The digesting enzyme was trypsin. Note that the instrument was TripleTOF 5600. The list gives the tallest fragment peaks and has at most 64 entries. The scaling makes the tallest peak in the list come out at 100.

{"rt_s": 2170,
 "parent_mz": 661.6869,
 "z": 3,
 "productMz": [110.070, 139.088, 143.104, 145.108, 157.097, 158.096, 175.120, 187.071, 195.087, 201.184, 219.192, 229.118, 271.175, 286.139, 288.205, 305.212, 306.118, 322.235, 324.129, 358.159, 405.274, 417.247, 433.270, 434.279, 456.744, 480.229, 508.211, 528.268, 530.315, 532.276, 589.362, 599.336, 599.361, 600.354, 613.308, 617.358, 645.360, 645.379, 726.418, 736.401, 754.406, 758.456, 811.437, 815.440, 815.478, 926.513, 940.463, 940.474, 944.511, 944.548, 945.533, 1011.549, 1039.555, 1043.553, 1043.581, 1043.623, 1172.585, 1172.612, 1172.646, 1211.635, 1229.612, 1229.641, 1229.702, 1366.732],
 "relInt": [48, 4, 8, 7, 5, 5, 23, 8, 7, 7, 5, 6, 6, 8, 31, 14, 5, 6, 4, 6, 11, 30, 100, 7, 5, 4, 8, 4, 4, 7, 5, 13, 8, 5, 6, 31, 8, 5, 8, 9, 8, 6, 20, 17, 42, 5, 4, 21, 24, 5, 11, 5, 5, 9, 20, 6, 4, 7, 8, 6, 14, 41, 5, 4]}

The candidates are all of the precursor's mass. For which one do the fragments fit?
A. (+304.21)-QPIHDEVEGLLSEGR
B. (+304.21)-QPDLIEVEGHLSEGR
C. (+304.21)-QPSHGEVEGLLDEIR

Choice C ((+304.21)-QPSHGEVEGLLDEIR). For the b and y ions, the match counts are 3 for A, 5 for B and 18 for C.

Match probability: 99%
Explained peaks:
  110.070 imm H
  175.120 y1
  187.071 internal GE
  195.087 internal HG
  229.118 internal EV
  271.175 y2-NH3
  286.139 internal GEV
  288.205 y2
  305.212 intact tag
  306.118 internal HGE-H2O
  324.129 internal HGE
  405.274 a1
  417.247 y3
  433.270 b1
  530.315 b2
  532.276 y4
  589.362 a3
  599.336 b3-H2O
  613.308 b9++
  617.358 b3
  645.360 y5
  726.418 a4
  736.401 b4-H2O
  754.406 b4
  811.437 b5
  815.478 y7
  940.474 b6
  944.511 y8
  1011.549 a7
  1039.555 b7
  1043.581 y9
  1172.612 y10
  1211.635 y11-H2O
  1229.641 y11